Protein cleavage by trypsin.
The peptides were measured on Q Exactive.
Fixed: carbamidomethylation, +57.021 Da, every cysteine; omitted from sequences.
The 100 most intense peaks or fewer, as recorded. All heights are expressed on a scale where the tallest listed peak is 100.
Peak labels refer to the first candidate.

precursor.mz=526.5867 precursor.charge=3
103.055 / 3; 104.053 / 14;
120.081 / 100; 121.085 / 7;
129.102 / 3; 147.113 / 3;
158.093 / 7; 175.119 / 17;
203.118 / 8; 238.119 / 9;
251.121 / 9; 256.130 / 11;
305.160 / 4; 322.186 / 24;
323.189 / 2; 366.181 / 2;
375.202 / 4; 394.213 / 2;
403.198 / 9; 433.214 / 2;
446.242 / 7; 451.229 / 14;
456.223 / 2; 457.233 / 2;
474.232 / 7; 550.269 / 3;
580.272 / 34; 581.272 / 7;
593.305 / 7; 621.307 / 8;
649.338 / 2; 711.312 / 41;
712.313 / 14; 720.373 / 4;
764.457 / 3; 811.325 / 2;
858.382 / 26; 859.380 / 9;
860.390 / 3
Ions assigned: y1+ +R (175.119), y2+ +F (322.186), y3+ +E (451.229), y4+ +E (580.272), y5+ +M (711.312), y6+ +F (858.382), b3+ +APS (256.130), b5+ +AF (474.232), b6+ +F (621.307), b7+ +V (720.373), y1-NH3+ (158.093), y2-NH3+ (305.160), y3-H2O+ (433.214), b3-H2O+ (238.119), b5-H2O+ (456.223), a5+ (446.242), a6+ (593.305), internal-AFF (366.181), internal-FFV (394.213), internal-PSAF (403.198), internal-PSAFF (550.269), internal-PSAFFV (649.338), immonium M (104.053), immonium F (120.081), immonium F isotope (121.085), y2+ isotope (323.189), y4+ isotope (581.272), y5+ isotope (712.313), y6+ isotope (859.380), y6+ 2nd isotope (860.390)
Suggested sequence: APSAFFVFMEEFR
Posterior probability: 0.99
Lower-ranked matches: -
Molecular formula: C76H104N16O19S
Monoisotopic mass: 1576.7384 Da
Mass error: -0.1 ppm
Matched intensity: 91%
Bonds covered: 9 of 12
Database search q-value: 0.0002
Residues whose order the peaks leave open: A1-S3, A4-F5